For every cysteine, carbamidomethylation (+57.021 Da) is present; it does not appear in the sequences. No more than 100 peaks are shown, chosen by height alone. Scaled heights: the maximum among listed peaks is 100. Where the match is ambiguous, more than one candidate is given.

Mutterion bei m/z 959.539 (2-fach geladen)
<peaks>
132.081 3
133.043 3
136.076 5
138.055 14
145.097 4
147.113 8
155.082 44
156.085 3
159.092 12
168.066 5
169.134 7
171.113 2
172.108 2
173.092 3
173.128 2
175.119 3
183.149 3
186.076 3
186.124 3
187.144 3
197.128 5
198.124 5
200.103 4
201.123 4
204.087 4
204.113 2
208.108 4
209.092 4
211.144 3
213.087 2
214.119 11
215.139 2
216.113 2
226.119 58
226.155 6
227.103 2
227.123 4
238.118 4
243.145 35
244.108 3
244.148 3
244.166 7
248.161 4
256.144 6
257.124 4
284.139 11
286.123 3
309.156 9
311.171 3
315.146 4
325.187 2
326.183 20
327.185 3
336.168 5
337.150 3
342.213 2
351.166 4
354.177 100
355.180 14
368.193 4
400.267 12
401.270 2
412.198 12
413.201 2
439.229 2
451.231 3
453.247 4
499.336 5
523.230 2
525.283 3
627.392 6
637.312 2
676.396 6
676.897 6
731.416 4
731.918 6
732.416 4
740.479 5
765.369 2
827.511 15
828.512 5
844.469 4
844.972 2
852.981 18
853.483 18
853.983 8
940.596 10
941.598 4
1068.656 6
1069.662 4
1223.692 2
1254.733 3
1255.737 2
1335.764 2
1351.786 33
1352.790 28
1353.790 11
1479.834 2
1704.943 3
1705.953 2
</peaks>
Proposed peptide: (carb)-AVPGAQPWQLSLQVRPK - fairly confident, 90%
PTMs: carbamylation on the N-terminus
Molecular formula: C87H140N26O23
Matched intensity: 63%
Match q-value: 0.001
Observed mass: 1917.063 Da
Residues the ladder does not order: A1-V2
Interpreted peaks: internal-PGAQ (354.177), internal-PGA (226.119), y11 (1351.786), y11 isotope (1352.790), y15^2+ (852.981), y15^2+ isotope (853.483), y7 (827.511), internal-PGAQ isotope (355.180), y3 (400.267), immonium W (159.092), internal-QPW (412.198), y11 2nd isotope (1353.790), b2 (214.119), y8 (940.596), y1 (147.113), y15^2+ 2nd isotope (853.983), y2 (244.166), y9 (1068.656), y5 (627.392), y12-17^2+ (731.918), y11^2+ isotope (676.897), y2-18 (226.155), y11^2+ (676.396), y4 (499.336), y7 isotope (828.512), y6 (740.479), internal-GAQ (257.124), y12-18^2+ (731.416), y8 isotope (941.598), y15-17^2+ (844.469), y9 isotope (1069.662), internal-PGA isotope (227.123), b4 (368.193), y12-17^2+ isotope (732.416), y15 (1704.943), internal-PWQL (525.283), y10 (1254.733), internal-PGAQP (451.231), b3 (311.171), a2 (186.124), y3 isotope (401.270), internal-PGAQPW (637.312), y15-17^2+ isotope (844.972), y12 (1479.834), internal-VPGA (325.187), b5 (439.229), y15 isotope (1705.953), internal-QPW isotope (413.201), y10 isotope (1255.737)

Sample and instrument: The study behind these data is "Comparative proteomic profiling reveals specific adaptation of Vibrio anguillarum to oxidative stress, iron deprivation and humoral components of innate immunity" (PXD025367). Peptides were generated by digestion with trypsin. How were the spectra acquired? On Q Exactive, using HCD.